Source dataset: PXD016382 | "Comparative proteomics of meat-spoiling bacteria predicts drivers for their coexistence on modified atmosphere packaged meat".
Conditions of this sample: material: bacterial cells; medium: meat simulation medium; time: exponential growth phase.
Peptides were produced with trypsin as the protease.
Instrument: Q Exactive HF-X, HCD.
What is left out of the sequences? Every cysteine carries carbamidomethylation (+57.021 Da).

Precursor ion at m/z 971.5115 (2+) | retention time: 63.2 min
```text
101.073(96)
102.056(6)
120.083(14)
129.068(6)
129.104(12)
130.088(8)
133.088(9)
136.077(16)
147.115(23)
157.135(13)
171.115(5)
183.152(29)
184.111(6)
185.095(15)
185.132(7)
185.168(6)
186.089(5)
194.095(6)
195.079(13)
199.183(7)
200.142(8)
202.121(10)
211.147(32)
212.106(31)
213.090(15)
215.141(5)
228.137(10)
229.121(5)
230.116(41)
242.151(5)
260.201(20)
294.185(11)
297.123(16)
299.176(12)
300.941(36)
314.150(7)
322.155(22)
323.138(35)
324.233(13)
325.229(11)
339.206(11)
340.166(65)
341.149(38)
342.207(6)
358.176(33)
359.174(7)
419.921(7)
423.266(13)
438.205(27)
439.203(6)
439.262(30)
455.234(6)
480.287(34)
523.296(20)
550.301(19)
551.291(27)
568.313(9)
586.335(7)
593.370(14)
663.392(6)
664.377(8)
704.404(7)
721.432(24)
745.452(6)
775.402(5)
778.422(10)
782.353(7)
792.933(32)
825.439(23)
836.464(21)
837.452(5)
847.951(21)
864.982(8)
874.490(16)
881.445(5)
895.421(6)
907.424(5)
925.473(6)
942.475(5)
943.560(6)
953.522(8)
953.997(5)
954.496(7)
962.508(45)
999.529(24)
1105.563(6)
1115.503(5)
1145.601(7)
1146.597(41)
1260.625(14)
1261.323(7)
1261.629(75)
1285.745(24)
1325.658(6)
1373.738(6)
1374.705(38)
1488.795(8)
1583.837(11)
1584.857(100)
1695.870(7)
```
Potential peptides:
  QTQPLLDFYN(deam)QLGYLK: 0.99
Mods: deamidation on N10
Error: +10.3 ppm
Intensity explained: 70%
From protein: Adenylate kinase (adk, A0A1D2KD15)
Protein positions: 178-193
Taxon: Brochothrix thermosphacta
Precursor neutral mass: 1941.008 Da
Residues whose order the peaks leave open: Q1-T2
Fragment assignments: 101.073 a1+, 120.083 immonium F, 129.104 y1-H2O+, 130.088 y1-NH3+, 136.077 immonium Y, 147.115 y1+, 171.115 internal LG, 183.152 internal PL-CO, 202.121 a2+, 211.147 internal PL, 212.106 b2-H2O+, 213.090 b2-NH3+, 229.121 internal LD, 230.116 b2+, 242.151 internal QL, 260.201 y2+, 299.176 internal QLG, 324.233 internal PLL, 339.206 internal QPL, 340.166 b3-H2O+, 341.149 b3-NH3+, 342.207 internal LLD, 358.176 b3+, 423.266 y3+, 438.205 b4-NH3+, 439.262 internal PLLD, 455.234 b4+, 480.287 y4+, 550.301 b5-H2O+, 551.291 b5-NH3+, 568.313 b5+, 586.335 internal PLLDF, 593.370 y5+, 663.392 b6-H2O+, 664.377 b6-NH3+, 704.404 y6-NH3+, 721.432 y6+, 778.422 b7-H2O+, 792.933 y13++, 836.464 y7+, 847.951 y14-H2O++, 962.508 parent-H2O++, 999.529 y8+, 1146.597 y9+, 1261.629 y10+, 1374.705 y11+, 1584.857 y13+, 1695.870 y14-NH3+